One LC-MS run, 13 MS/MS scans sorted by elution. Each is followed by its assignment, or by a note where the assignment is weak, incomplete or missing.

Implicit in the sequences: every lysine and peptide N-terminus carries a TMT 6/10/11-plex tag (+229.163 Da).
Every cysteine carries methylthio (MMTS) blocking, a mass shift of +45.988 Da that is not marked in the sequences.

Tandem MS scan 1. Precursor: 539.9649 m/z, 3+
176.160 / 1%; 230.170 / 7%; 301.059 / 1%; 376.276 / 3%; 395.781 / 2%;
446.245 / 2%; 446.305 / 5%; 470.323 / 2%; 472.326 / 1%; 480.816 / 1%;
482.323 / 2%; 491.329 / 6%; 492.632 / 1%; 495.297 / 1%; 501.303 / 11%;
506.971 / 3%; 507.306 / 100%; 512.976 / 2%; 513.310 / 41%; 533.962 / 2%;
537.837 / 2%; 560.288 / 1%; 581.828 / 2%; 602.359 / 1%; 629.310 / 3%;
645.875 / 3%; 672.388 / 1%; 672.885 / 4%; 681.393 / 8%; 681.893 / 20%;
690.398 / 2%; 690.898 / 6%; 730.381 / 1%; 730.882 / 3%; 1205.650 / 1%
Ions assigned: 230.17 = tag ion, 376.28 = y1, 395.78 = y3(2+), 446.25 = b2, 446.31 = y4(2+), 480.82 = y5-H3PO4(2+), 507.31 = precursor-H3PO4(3+), 533.96 = precursor-H2O(3+), 537.84 = y6-H3PO4(2+), 560.29 = b3, 602.36 = y7-H3PO4(2+), 629.31 = b4-H3PO4
Candidate: SENS[+79.9663]TGKK
Match confidence: 95%
Modified residues: phosphorylation on S4
Mass error: -0.9 ppm
Precursor neutral mass: 1616.873 Da

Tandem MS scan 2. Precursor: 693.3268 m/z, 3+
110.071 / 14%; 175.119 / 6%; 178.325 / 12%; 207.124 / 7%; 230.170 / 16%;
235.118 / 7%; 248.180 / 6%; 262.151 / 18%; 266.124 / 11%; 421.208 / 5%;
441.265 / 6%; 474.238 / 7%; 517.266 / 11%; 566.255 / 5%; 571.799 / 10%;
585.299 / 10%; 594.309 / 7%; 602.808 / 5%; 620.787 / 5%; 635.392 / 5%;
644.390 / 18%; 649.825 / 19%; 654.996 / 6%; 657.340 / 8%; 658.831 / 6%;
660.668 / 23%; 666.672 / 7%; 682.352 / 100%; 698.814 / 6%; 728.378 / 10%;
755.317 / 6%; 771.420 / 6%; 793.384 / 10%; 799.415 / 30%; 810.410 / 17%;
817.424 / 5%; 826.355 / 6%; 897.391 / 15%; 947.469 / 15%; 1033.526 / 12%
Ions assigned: 110.07 = Imm-H, 175.12 = y1, 207.12 = internal PH-CO, 230.17 = tag ion, 235.12 = internal PH, 262.15 = y2, 266.12 = internal HQ, 421.21 = internal PPPE, 441.27 = b3-H3PO4, 474.24 = y8(2+), 517.27 = b9-H3PO4(2+), 566.26 = b9(2+), 585.30 = y5, 649.83 = b11-H3PO4(2+), 657.34 = b5-H3PO4, 660.67 = precursor-H3PO4(3+), 682.35 = y6, 698.81 = b11(2+), 728.38 = b6-H3PO4, 755.32 = b5, 793.38 = y7-NH3, 799.42 = b7-H3PO4, 810.41 = y7, 826.36 = b6, 897.39 = b7, 947.47 = y8, 1033.53 = b9-H3PO4
Candidate: AAS[+79.9663]SEAAPHHQPPPESR
Match confidence: 85%
Also possible: AASS[+79.9663]EAAPHHQPPPESR (15%)
Modified residues: phosphorylation on S3
Mass error: +0.2 ppm
Precursor neutral mass: 2076.959 Da

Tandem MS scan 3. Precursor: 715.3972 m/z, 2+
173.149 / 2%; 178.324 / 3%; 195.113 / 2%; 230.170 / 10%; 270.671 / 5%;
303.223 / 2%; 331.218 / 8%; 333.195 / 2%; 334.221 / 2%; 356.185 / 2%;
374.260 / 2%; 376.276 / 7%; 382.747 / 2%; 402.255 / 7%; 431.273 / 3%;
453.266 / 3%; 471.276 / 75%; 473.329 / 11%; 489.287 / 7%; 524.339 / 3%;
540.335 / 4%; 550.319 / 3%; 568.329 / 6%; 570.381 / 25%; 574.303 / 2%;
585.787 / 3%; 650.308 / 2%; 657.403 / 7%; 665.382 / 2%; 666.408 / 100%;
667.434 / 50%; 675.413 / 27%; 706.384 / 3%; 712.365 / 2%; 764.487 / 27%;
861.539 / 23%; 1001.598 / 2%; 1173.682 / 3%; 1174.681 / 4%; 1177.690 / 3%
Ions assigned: 195.11 = internal PP, 230.17 = tag ion, 303.22 = a1, 331.22 = b1, 334.22 = y4(2+), 374.26 = a2, 376.28 = y1, 382.75 = y5(2+), 402.26 = b2, 431.27 = y6(2+), 471.28 = b3-H3PO4, 473.33 = y2, 568.33 = b4-H3PO4, 570.38 = y3, 665.38 = b5-H3PO4, 666.41 = precursor-H3PO4(2+), 667.43 = y4, 764.49 = y5, 861.54 = y6, 1001.60 = y8-H3PO4
Candidate: TAS[+79.9663]PPPPPK
Match confidence: 99%
Modified residues: phosphorylation on S3
Mass error: +1.0 ppm
Precursor neutral mass: 1428.780 Da

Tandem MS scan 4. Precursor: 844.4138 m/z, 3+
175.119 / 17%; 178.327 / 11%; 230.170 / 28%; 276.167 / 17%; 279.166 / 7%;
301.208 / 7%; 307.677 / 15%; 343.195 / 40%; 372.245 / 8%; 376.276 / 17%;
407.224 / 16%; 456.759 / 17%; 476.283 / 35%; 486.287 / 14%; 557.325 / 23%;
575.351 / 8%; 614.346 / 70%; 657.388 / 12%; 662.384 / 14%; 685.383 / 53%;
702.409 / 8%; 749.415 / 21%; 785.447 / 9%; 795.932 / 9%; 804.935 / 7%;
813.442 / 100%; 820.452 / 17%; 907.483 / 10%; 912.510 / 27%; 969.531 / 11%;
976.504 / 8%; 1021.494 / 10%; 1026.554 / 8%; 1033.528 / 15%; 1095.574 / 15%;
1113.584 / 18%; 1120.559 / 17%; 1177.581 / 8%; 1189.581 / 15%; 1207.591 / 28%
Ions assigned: 175.12 = y1, 230.17 = tag ion, 276.17 = y2, 301.21 = b1, 372.25 = b2, 476.28 = y4, 486.29 = b4, 557.33 = b5, 575.35 = y5, 614.35 = b6, 657.39 = a7, 662.38 = y6, 685.38 = b7, 749.42 = y7, 785.45 = a8, 813.44 = b8, 820.45 = y8, 907.48 = y9, 912.51 = b9, 969.53 = b10, 976.50 = y10-H3PO4, 1026.55 = b11, 1033.53 = y11-H3PO4, 1095.57 = b12-H2O, 1113.58 = b12, 1120.56 = y12-H3PO4, 1207.59 = y13-H3PO4
Candidate: AAGGAGAQVGGSISSGS[+79.9663]SASSVTVTR
Match confidence: 90%
Also possible: AAGGAGAQVGGSISSGSS[+79.9663]ASSVTVTR (10%)
Modified residues: phosphorylation on S17
Mass error: -1.2 ppm
Precursor neutral mass: 2530.220 Da

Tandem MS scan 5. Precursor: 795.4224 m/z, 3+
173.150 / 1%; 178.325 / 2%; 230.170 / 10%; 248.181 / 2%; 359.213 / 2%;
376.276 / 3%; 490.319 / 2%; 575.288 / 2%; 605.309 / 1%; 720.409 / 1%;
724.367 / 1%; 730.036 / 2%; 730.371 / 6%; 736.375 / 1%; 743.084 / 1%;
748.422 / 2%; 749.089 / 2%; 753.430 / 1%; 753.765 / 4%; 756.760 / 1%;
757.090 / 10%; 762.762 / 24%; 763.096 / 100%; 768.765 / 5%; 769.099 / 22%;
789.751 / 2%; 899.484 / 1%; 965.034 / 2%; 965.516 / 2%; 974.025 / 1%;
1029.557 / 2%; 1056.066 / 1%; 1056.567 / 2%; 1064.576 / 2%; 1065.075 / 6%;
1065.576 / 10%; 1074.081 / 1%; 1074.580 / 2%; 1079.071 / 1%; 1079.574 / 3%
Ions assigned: 230.17 = tag ion, 359.21 = b1, 376.28 = y1, 490.32 = y2, 575.29 = b3, 605.31 = b8-H3PO4(2+), 720.41 = y4, 762.76 = precursor-H3PO4(3+), 789.75 = precursor-NH3(3+)
Candidate: ESEYVRFS[+79.9663]KTENK
Match confidence: 45%
Also possible: ESEY[+79.9663]VRFSKTENK (45%)
Precursor neutral mass: 2383.245 Da

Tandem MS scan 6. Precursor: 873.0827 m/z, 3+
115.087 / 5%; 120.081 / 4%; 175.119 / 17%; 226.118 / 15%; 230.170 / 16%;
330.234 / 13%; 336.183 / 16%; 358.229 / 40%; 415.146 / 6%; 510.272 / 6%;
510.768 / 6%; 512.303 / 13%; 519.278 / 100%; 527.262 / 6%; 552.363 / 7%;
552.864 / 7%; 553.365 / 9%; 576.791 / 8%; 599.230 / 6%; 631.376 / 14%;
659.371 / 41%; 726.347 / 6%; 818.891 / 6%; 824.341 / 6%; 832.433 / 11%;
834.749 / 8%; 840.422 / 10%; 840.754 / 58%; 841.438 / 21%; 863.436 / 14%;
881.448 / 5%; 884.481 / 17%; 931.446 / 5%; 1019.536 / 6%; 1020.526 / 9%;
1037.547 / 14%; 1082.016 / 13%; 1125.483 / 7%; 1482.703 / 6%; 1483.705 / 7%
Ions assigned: 120.08 = Imm-F, 175.12 = y1, 226.12 = internal PQ, 230.17 = tag ion, 330.23 = a1, 336.18 = y5(2+), 358.23 = b1, 415.15 = internal PSDD, 512.30 = b3, 519.28 = y9-H3PO4(2+), 527.26 = internal PGFPQ, 576.79 = y10-H3PO4(2+), 599.23 = internal PSPSDD, 631.38 = a4, 659.37 = b4, 726.35 = y13-H3PO4(2+), 840.42 = precursor-H3PO4(3+), 884.48 = b6, 1037.55 = y9-H3PO4, 1482.70 = b12, 1483.71 = b12 13C
Candidate: QPGFPQPSPSDDPSLS[+79.9663]PRQDR
Match confidence: 70%
Also possible: QPGFPQPSPSDDPS[+79.9663]LSPRQDR (20%)
Precursor neutral mass: 2616.226 Da

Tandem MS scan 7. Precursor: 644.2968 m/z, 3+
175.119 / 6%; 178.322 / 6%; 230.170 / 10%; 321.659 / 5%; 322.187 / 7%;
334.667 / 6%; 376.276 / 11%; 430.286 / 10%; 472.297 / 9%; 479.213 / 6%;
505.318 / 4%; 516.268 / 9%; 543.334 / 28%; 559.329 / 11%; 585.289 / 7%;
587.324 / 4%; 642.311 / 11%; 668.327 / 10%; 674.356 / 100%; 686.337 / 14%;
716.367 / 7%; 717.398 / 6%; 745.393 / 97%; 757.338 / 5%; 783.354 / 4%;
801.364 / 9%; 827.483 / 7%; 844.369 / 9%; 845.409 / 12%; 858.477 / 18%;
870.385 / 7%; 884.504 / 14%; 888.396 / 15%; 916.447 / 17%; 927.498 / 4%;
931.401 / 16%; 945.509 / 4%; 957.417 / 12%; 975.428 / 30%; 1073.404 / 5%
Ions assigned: 175.12 = y1, 230.17 = tag ion, 322.19 = y2, 430.29 = b2, 516.27 = y4, 559.33 = b3, 585.29 = y5-H3PO4, 674.36 = b4, 686.34 = y6-H3PO4, 717.40 = a5, 745.39 = b5, 801.36 = y7-H3PO4, 858.48 = b6, 888.40 = y8-H3PO4, 927.50 = b7-H2O, 945.51 = b7, 975.43 = y9-H3PO4, 1073.40 = y9
Candidate: SLEDALSSDTS[+79.9663]GHFR
Match confidence: 90%
Also possible: SLEDALSSDT[+79.9663]SGHFR (5%)
Modified residues: phosphorylation on S11
Mass error: +0.7 ppm
Precursor neutral mass: 1929.869 Da

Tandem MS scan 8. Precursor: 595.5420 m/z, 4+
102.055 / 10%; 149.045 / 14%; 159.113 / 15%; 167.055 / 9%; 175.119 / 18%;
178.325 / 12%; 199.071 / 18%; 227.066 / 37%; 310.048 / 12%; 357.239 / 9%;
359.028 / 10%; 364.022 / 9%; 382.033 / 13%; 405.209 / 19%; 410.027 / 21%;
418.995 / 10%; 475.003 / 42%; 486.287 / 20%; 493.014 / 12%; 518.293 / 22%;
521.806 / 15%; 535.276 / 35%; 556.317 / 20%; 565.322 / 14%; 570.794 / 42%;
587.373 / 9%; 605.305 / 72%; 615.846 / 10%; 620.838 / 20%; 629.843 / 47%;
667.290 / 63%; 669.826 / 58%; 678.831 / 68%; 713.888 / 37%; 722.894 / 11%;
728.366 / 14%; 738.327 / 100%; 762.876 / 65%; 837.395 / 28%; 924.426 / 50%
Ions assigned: 102.06 = Imm-E, 175.12 = y1, 357.24 = b3-H3PO4(2+), 405.21 = y3, 486.29 = b6-H3PO4(2+), 518.29 = y4, 521.81 = b7-H3PO4(2+), 535.28 = b6(2+), 565.32 = b8-H3PO4(2+), 570.79 = b7(2+), 605.31 = b8-H2O(2+), 629.84 = b9-H3PO4(2+), 667.29 = y5, 669.83 = b9-H2O(2+), 678.83 = b9(2+), 722.89 = b11-H3PO4(2+), 728.37 = b10(2+), 738.33 = y6, 762.88 = b11-H2O(2+), 837.40 = y7, 924.43 = y8
Candidate: KGS[+79.9663]SGNASEVSVACLTER
Match confidence: 80%
Also possible: KGSS[+79.9663]GNASEVSVACLTER (15%)
Precursor neutral mass: 2378.139 Da

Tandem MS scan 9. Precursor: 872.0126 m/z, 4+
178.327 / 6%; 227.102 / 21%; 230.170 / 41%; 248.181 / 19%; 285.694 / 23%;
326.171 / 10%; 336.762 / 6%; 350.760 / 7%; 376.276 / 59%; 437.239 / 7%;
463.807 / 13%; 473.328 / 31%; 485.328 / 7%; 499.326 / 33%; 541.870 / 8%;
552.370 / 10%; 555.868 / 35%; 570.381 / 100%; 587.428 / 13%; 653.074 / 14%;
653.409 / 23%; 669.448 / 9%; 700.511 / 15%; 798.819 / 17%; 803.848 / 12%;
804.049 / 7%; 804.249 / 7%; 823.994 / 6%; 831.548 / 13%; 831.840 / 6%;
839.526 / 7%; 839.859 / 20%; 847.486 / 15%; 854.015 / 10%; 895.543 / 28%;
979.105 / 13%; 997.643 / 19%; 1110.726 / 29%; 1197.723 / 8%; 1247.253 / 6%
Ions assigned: 227.10 = internal PE, 230.17 = tag ion, 285.69 = y3(2+), 326.17 = internal EVP, 350.76 = b2(2+), 376.28 = y1, 437.24 = internal PPLE, 463.81 = b4(2+), 473.33 = y2, 499.33 = b5(2+), 552.37 = y3-H2O, 555.87 = b6(2+), 570.38 = y3, 587.43 = b1, 669.45 = y4, 700.51 = b2, 831.55 = b9(2+), 895.54 = y6, 979.11 = b12-H3PO4(2+), 997.64 = b5, 1110.73 = b6
Candidate: KIPEAIPPKPES[+79.9663]PPLEVPEVPPK
Match confidence: 99%
Modified residues: phosphorylation on S12
Mass error: +1.3 ppm
Precursor neutral mass: 3484.021 Da

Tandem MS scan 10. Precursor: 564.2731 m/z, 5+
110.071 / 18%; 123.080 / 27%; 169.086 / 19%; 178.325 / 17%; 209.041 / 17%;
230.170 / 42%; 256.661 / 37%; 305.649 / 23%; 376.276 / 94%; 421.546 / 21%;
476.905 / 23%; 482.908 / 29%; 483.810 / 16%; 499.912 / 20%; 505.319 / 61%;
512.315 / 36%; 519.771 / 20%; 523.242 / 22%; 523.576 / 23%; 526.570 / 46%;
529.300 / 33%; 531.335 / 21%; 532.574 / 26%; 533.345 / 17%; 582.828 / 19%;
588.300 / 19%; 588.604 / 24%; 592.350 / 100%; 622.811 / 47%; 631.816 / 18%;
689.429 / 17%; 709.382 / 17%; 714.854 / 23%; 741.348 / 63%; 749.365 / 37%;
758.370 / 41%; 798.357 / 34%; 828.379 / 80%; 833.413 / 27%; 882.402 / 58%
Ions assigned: 110.07 = Imm-H, 230.17 = tag ion, 256.66 = b3-H3PO4(2+), 305.65 = b3(2+), 376.28 = y1, 421.55 = b9(3+), 482.91 = b11(3+), 505.32 = y2, 512.32 = b3-H3PO4, 519.77 = b7(2+), 532.57 = b12(3+), 582.83 = b9-H3PO4(2+), 588.30 = b8(2+), 588.60 = b14(3+), 592.35 = y3, 622.81 = b9-H2O(2+), 631.82 = b9(2+), 714.85 = b11-H2O(2+), 741.35 = y4, 749.37 = b12-H3PO4(2+), 798.36 = b12(2+), 828.38 = y5, 833.41 = b14-H3PO4(2+), 882.40 = b14(2+)
Candidate: RGS[+79.9663]PAFLHSPSCPAIISCSEK
Match confidence: 99%
Modified residues: phosphorylation on S3
Mass error: +0.1 ppm
Precursor neutral mass: 2816.329 Da

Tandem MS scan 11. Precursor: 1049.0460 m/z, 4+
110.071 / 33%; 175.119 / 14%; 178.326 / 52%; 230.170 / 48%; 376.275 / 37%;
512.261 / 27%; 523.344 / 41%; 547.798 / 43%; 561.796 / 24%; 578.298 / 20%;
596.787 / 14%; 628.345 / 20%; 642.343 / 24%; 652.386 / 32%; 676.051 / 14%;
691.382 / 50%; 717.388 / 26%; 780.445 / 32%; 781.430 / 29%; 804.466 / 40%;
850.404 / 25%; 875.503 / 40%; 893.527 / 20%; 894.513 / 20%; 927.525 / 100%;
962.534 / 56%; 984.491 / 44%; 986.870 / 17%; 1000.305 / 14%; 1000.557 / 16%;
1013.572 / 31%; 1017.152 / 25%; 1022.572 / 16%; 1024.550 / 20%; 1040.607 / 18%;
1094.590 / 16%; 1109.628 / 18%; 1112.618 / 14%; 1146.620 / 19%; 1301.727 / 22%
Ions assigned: 110.07 = Imm-H, 175.12 = y1, 230.17 = tag ion, 578.30 = b4, 628.35 = y5-H2O, 642.34 = b11(2+), 691.38 = b5, 717.39 = y6, 804.47 = b6, 875.50 = b7, 927.53 = y8, 962.53 = b8, 1024.55 = precursor-H3PO4(4+), 1040.61 = y9, 1109.63 = y10-H3PO4, 1146.62 = b10
Candidate: SSSSLLASPSHIAAKEPT[+79.9663]PSIASDIS[+79.9663]LPIATQELR
Match confidence: 40%
Also possible: SSSSLLASPSHIAAKEPTPSIAS[+79.9663]DIS[+79.9663]LPIATQELR (25%); SSSSLLASPSHIAAKEPTPS[+79.9663]IASDIS[+79.9663]LPIATQELR (20%)
Precursor neutral mass: 4192.155 Da

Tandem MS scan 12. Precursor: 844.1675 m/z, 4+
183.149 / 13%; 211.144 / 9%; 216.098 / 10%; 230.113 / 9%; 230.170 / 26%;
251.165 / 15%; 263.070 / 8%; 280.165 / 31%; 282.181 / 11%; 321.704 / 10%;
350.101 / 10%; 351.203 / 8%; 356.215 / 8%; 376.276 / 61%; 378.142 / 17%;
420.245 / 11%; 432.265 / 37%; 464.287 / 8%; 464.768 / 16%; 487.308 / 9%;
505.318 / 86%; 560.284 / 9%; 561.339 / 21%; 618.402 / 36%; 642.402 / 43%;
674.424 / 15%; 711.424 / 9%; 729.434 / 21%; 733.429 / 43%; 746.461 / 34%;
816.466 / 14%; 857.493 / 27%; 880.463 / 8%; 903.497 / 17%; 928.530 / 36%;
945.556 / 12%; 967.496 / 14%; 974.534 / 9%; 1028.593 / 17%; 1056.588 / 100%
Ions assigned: 183.15 = internal PL-CO, 211.14 = internal PL, 216.10 = internal SQ, 230.17 = tag ion, 263.07 = internal M[+15.9949]D, 282.18 = internal PLA, 350.10 = internal SM[+15.9949]D, 376.28 = y1, 378.14 = internal PLS[+79.9663], 432.27 = b2, 487.31 = y2-H2O, 505.32 = y2, 618.40 = y3, 642.40 = b4, 711.42 = b5-H2O, 729.43 = b5, 733.43 = y4, 816.47 = y5-CH4SO, 857.49 = b6, 880.46 = y5, 903.50 = y6-CH4SO, 928.53 = b7, 967.50 = y6, 974.53 = y7-CH4SO, 1028.59 = a8, 1056.59 = b8
Candidate: TTPLSQAQPLS[+79.9663]PLALASNSCASM[+15.9949]DIEK
Match confidence: 70%
Also possible: TTPLSQAQPLSPLALASNS[+79.9663]CASM[+15.9949]DIEK (10%); TTPLSQAQPLSPLALAS[+79.9663]NSCASM[+15.9949]DIEK (10%)
Precursor neutral mass: 3372.641 Da

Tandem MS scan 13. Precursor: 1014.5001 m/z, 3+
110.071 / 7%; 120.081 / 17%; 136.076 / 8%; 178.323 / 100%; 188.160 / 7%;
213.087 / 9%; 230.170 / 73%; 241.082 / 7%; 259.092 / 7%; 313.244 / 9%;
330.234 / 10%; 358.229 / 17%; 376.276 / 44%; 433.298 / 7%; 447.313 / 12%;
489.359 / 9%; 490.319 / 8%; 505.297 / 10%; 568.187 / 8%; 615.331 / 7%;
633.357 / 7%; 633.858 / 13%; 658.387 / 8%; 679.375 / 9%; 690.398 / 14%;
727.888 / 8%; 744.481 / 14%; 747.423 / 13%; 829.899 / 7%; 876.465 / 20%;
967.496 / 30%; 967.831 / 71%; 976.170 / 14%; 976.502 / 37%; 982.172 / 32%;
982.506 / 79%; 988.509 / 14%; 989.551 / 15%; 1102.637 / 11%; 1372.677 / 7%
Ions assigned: 120.08 = Imm-F, 230.17 = tag ion, 330.23 = a1, 358.23 = b1, 376.28 = y1, 489.36 = y2, 505.30 = b2, 633.36 = y8(2+), 747.42 = b4, 876.47 = b5, 989.55 = b6, 1102.64 = b7
Candidate: QFLEELLTT[+79.9663]QCDRFSQEEIK
Match confidence: 35%
Also possible: QFLEELLT[+79.9663]TQCDRFSQEEIK (35%); QFLEELLTTQCDRFS[+79.9663]QEEIK (20%)
Precursor neutral mass: 3040.478 Da

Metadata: In terms of species, the sample is from Mus musculus. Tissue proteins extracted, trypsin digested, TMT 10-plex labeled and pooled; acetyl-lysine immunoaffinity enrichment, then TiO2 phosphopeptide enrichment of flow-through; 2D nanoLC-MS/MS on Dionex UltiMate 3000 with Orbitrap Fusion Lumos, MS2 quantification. The sample: strain: C57BL/6J; material: quadriceps muscle; extract: TiO2 phosphopeptide enrichment (acetyl-lysine flow-through); sex: male; mixed groups: young, aged, aged + Corylin, pooled reference. The protease here was trypsin. Mass spectrometer: Orbitrap Fusion Lumos.